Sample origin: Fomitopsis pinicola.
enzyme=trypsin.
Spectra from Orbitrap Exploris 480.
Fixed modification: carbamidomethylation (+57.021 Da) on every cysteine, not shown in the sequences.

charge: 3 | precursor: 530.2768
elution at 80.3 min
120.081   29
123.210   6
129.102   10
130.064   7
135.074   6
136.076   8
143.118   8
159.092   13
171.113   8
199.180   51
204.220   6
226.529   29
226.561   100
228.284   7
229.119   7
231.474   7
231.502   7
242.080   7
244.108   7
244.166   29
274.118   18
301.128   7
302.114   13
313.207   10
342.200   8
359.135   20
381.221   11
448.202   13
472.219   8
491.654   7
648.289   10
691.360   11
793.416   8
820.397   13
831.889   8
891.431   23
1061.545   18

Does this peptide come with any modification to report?
None to report.

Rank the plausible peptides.
LIDWGLAEFYHPK
ID confidence: 99%
Other possibilities: none

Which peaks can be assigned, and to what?
ion	m/z
a2	199.180
F immonium	120.081
y2	244.166
y7	891.431
DWG internal	359.135
y9	1061.545
y6	820.397
W immonium	159.092
y5	691.360
y3	381.221
y1-H2O	129.102
b3	342.200
IDWG internal	472.219
Y immonium	136.076

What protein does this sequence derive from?
Casein kinase II subunit alpha (DAEQUDRAFT_760881, A0A165UGQ5, Daedalea quercina), residues 174 to 186 (shared; other genes: 1).